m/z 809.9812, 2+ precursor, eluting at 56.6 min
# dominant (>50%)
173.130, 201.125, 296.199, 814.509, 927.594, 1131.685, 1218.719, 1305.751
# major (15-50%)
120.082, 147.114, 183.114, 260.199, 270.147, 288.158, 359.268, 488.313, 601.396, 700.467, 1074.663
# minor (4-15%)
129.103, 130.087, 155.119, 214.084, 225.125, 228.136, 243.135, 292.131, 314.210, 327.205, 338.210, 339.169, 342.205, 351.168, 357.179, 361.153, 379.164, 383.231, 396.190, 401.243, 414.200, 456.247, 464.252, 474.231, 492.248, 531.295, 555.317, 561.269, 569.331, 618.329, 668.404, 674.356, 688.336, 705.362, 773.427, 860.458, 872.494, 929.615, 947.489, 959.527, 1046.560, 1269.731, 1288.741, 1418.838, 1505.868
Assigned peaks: y1 = 147.114 | y2 = 260.199 | y3 = 359.268 | y4 = 488.313 | y5 = 601.396 | y6 = 700.467 | y7 = 814.509 | y8 = 927.594 | y9 = 1074.663 | y10 = 1131.685 | y11 = 1218.719 | y12 = 1305.751 | y13 = 1418.838 | y14 = 1505.868 | b2 = 201.125 | b3 = 314.210 | b4 = 401.243 | y1-H2O = 129.103 | y1-NH3 = 130.087 | b2-H2O = 183.114 | b3-H2O = 296.199 | b4-H2O = 383.231 | b7-H2O = 674.356 | a2 = 173.130 | int LE-H2O = 225.125 | int LN = 228.136 | int LE = 243.135 | int SLS-H2O = 270.147 | int SLS = 288.158 | int SGF = 292.131 | int LNV = 327.205 | int VLE = 342.205 | int SSGF = 379.164 | int NVLE = 456.247 | Imm-F = 120.082
Candidates, best first:
  LSLSSGFLNVLEVLK | near certain, 99%
Elemental formula: C75H127N17O22; Calculated mass: 1617.9342 Da; Error: +8.4 ppm; Explained intensity: 81%; Bond coverage: 14 of 14; Taxon: Homo sapiens

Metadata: Taxon: Homo sapiens. Fragmentation mode: HCD.